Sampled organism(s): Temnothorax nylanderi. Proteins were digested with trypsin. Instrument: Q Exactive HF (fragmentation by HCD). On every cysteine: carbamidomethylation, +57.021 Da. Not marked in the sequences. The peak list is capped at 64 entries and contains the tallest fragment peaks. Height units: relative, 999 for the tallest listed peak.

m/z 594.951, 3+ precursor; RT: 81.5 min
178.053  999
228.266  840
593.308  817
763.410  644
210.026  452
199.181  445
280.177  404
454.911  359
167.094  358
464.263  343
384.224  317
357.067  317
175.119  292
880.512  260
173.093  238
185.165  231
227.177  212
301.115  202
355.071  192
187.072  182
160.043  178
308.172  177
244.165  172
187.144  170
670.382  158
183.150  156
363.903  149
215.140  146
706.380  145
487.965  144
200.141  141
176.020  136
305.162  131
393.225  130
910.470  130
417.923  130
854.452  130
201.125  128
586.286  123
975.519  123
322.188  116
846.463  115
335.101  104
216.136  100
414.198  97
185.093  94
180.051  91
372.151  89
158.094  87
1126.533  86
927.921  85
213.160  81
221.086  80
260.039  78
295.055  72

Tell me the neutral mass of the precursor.
(m/z − 1.00728) × 3 = 1781.831 Da.

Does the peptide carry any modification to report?
Yes, report oxidation on M10.

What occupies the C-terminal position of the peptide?
It is arginine (R).

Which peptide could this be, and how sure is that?
TAGENIADTM[Oxidation]GLEAAFR
Estimated probability: 99%
Other possibilities: none

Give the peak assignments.
m/z 158.094: y1-NH3
m/z 173.093: b2
m/z 175.119: y1
m/z 301.115: internal GEN
m/z 305.162: y2-NH3
m/z 322.188: y2
m/z 372.151: internal AGEN
m/z 393.225: y3
m/z 414.198: internal GENI
m/z 464.263: y4
m/z 586.286: b6
m/z 593.308: y5
m/z 763.410: y7
m/z 1126.533: y10